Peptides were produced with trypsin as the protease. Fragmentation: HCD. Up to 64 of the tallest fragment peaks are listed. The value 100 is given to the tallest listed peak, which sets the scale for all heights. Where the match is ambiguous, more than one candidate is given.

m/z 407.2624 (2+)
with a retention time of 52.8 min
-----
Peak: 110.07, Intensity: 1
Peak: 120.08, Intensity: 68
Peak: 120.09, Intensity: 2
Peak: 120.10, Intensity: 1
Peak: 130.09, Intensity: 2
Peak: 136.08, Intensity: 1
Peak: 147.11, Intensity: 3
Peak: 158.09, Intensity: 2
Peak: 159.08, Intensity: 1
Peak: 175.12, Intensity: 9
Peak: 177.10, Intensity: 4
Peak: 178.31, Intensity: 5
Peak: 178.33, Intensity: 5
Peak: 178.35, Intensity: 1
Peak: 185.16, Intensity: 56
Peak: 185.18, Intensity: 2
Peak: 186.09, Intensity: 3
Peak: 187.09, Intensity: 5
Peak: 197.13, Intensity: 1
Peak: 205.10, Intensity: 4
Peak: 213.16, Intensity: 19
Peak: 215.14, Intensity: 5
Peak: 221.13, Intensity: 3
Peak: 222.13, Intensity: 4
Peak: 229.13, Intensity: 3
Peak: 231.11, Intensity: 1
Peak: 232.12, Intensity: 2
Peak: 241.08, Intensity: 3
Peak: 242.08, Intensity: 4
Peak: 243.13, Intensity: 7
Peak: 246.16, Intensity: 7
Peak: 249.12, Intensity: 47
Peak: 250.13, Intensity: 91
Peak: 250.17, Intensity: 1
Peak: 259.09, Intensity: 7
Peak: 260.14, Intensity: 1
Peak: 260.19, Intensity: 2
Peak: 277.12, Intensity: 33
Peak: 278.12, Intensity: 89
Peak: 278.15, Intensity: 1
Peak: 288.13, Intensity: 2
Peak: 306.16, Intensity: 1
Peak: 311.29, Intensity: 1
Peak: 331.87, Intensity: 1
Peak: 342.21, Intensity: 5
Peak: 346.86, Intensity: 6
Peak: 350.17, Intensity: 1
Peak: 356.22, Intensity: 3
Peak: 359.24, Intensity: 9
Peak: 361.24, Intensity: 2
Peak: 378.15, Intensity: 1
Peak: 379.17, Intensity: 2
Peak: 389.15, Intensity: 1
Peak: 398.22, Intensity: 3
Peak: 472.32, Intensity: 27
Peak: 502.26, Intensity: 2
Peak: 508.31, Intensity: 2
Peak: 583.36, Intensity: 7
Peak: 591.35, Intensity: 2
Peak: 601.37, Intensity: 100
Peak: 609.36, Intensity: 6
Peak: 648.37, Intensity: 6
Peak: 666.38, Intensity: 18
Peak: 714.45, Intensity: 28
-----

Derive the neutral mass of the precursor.
Computed: 812.510 Da. Method: (m/z − 1.00728) × 2.

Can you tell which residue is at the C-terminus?
That is arginine (R).

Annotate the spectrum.
175.12 → y(1) +R
246.16 → y(2) +A
359.24 → y(3) +I
472.32 → y(4) +L
601.37 → y(5) +E
714.45 → y(6) +L
213.16 → b(2) +VL
342.21 → b(3) +E
158.09 → y(1)-NH3
229.13 → y(2)-NH3
583.36 → y(5)-H2O
185.16 → a(2)
356.22 → int(LEL)

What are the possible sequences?
VLELIAR
Confidence: good
Further peaks fit a co-eluting peptide: FGTFTLK, charge 2, m/z 407.23; its peaks: y(1) 147.11, b(2) 205.10, y(3) 361.24, y(4) 508.31, y(5) 609.36, y(6) 666.38